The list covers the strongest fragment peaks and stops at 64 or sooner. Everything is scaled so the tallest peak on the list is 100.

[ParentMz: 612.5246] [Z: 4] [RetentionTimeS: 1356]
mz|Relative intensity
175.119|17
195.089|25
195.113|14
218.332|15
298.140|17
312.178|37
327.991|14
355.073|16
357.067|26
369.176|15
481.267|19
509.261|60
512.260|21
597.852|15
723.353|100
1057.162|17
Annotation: 175.12 y1 +R; 312.18 y2 +H; 512.26 y4 +AE; 723.35 y6 +PN; 509.26 b4; 481.27 a4; 298.14 int(PAE); 369.18 int(PAEA)
Call: RQSHPM[Oxidation]DGTGASPAEADPNAEHR [low]
Measured neutral mass: 2446.069 Da

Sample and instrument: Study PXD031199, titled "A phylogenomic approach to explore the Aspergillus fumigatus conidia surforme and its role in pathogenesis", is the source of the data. Sample details: material: conidial surface peptides (trypsin shaving); medium: potato dextrose agar. Digest: trypsin. The mass spectrometer was Q Exactive HF.